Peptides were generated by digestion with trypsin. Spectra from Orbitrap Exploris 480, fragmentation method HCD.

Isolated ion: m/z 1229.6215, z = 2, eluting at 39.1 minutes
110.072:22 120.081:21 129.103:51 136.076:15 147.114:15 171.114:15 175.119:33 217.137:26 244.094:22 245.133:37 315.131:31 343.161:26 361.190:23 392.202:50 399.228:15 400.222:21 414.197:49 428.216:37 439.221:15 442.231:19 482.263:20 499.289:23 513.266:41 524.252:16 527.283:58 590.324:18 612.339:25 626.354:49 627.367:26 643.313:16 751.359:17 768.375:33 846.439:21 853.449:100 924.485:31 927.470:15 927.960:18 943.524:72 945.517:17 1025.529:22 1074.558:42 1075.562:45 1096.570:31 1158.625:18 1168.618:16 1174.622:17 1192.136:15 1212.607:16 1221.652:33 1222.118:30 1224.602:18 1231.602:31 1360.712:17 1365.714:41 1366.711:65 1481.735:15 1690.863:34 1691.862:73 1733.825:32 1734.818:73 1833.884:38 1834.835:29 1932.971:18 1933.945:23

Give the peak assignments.
147.114 [y1 +K]; 439.221 [y3 +YE]; 643.313 [y5 +GF]; 853.449 [y7 +PL]; 924.485 [y8 +A]; 1025.529 [y9 +T]; 1096.570 [y10 +A]; 1365.714 [y13 +PTA]; 1690.863 [y16 +PNN]; 927.470 [y17^2 +Y]; 245.133 [b2 +MI]; 392.202 [b3 +F]; 768.375 [b6 +VNY]; 129.103 [y1-18]; 751.359 [b6-17]; 217.137 [a2]; 361.190 [internal-FVN]; 442.231 [internal-PTAAT]; 513.266 [internal-PTAATA]; 524.252 [internal-FVNY]; 120.081 [Imm-F]; 136.076 [Imm-Y]; 1366.711 [y13 iso1]

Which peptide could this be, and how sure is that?
MIFVNYPNNPTAATAPLGFYEK
Chance of being right: 99%

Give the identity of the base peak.
Ion: y7. m/z: 853.449. Corresponds to the last 7 residues (PLGFYEK), charge 1+.

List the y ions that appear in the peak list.
y1, y3, y5, y7, y8, y9, y10, y13, y16 and y17.